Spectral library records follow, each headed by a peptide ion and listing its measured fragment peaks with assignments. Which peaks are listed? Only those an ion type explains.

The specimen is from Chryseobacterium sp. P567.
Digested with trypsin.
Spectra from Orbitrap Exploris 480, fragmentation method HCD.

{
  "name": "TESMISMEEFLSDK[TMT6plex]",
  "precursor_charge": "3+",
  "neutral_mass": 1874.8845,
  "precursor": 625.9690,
  "peaks": [[120.08,999,"Imm-F"],[173.13,25,"internal IS-CO"],[191.08,77,"internal SM-CO"],[201.12,38,"internal IS"],[203.10,148,"a2"],[213.09,16,"b2-H2O"],[219.08,90,"internal SM"],[230.17,156,"intact tag"],[231.10,159,"b2"],[233.16,55,"internal FL-CO"],[241.08,31,"internal EE-H2O"],[249.12,31,"internal EF-CO"],[259.09,65,"internal EE"],[261.09,40,"internal ME"],[261.16,15,"internal FL"],[277.12,23,"internal EF"],[300.12,99,"b3-H2O"],[314.15,24,"internal SMI-H2O"],[318.13,116,"b3"],[330.11,28,"internal ESM-H2O"],[332.16,30,"internal SMI"],[348.12,53,"internal ESM"],[376.28,463,"y1"],[390.13,29,"internal MEE"],[406.16,20,"internal EEF"],[419.20,15,"internal SMIS"],[421.17,14,"a4"],[431.16,76,"b4-H2O"],[449.17,63,"b4"],[461.21,17,"internal ESMI"],[477.16,43,"internal SMEE"],[491.30,321,"y2"],[534.26,22,"a5"],[544.24,33,"b5-H2O"],[560.32,41,"y3-H2O"],[562.25,30,"b5"],[578.33,991,"y3"],[631.27,24,"b6-H2O"],[649.29,25,"b6"],[673.41,31,"y4-H2O"],[691.42,261,"y4"],[762.31,26,"b7-H2O"],[820.48,17,"y5-H2O"],[838.48,82,"y5"],[891.36,18,"b8-H2O"],[909.37,23,"b8"],[949.52,16,"y6-H2O"],[967.53,33,"y6"],[1020.40,17,"b9-H2O"],[1038.41,19,"b9"],[1096.57,21,"y7"]]
}
Probability: 99%

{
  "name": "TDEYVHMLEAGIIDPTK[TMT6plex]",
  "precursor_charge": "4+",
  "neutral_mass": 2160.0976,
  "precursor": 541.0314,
  "peaks": [[110.07,160,"Imm-H"],[136.08,77,"Imm-Y"],[143.12,103,"internal GI-CO"],[171.11,122,"internal GI"],[183.08,43,"internal EA-H2O"],[185.09,90,"internal DP-CO"],[189.09,156,"a2"],[199.07,24,"b2-H2O"],[199.11,38,"internal PT"],[201.09,23,"internal EA"],[201.12,34,"internal ID-CO"],[213.09,52,"internal DP"],[217.08,276,"b2"],[229.12,169,"internal ID"],[230.16,31,"y2-H2O^2"],[230.17,129,"intact tag"],[237.13,24,"internal VH"],[245.08,49,"internal DE"],[258.11,23,"internal EAG"],[269.11,72,"internal HM"],[278.69,39,"y3-H2O^2"],[287.69,707,"y3^2"],[314.13,22,"internal DPT"],[336.20,59,"y4-H2O^2"],[342.20,23,"internal IID"],[345.20,52,"y4^2"],[346.12,114,"b3"],[368.18,32,"internal VHM"],[376.28,609,"y1"],[382.19,38,"internal HML"],[400.20,40,"internal YVH"],[438.68,27,"b7^2"],[459.31,177,"y2-H2O"],[477.32,807,"y2"],[495.23,30,"b8^2"],[509.19,50,"b4"],[511.23,97,"internal HMLE"],[529.24,46,"internal EYVH"],[531.24,23,"internal YVHM"],[556.37,329,"y3-H2O"],[559.74,54,"b9^2"],[574.38,999,"y3"],[595.26,21,"b10^2"],[608.26,46,"b5"],[614.77,22,"b11-H2O^2"],[671.39,104,"y4-H2O"],[689.40,191,"y4"],[717.32,48,"a6"],[727.30,32,"b6-H2O"],[745.31,194,"b6"],[784.48,26,"y5-H2O"],[848.36,39,"a7"],[876.35,240,"b7"],[971.43,21,"b8-H2O"],[989.44,164,"b8"],[1090.48,21,"a9"],[1118.48,171,"b9"],[1189.52,79,"b10"],[1218.55,30,"a11"],[1228.53,44,"b11-H2O"],[1246.54,373,"b11"],[1359.62,23,"b12"]]
}
Probability: 99%